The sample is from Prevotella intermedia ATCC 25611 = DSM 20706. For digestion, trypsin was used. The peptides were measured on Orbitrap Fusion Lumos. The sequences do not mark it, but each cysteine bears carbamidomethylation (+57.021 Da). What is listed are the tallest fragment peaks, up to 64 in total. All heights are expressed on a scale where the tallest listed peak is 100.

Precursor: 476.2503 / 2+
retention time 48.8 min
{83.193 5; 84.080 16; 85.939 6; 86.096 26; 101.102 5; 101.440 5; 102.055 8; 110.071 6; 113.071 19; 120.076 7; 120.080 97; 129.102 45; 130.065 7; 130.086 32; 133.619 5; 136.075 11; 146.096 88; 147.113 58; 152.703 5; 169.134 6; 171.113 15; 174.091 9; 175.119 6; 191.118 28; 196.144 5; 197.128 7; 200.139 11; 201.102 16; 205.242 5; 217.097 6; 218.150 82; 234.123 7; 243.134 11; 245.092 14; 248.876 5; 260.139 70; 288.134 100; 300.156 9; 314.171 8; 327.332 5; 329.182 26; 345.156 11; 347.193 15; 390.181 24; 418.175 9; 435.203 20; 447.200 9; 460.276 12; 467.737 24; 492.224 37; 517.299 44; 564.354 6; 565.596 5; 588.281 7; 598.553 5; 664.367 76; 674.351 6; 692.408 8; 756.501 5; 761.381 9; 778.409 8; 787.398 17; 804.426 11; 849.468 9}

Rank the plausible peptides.
(+26)-FNFGLEAK
Probability: 0.90
Close rivals: none

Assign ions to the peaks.
84.080 (imm K-NH3); 86.096 (imm L/I); 102.055 (imm E); 120.080 (imm F); 129.102 (y1-H2O); 130.086 (y1-NH3); 146.096 (a1); 147.113 (y1); 171.113 (int(GL)); 174.091 (b1); 200.139 (y2-H2O); 218.150 (y2); 243.134 (int(LE)); 260.139 (a2); 288.134 (b2); 300.156 (int(GLE)); 314.171 (int(LEA)); 329.182 (y3-H2O); 347.193 (y3); 418.175 (b3-NH3); 435.203 (b3); 460.276 (y4); 467.737 (p-NH3++); 492.224 (b4); 517.299 (y5); 588.281 (b5-NH3); 664.367 (y6); 761.381 (y7-NH3); 778.409 (y7)

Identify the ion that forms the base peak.
m/z 288.134 is assigned as b2, that is, the first 2 residues (FN), charge 1+.

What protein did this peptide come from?
Outer membrane protein beta-barrel domain-containing protein (PIOMA14_I_0514, A0A0S3UI58), residues 46 to 53.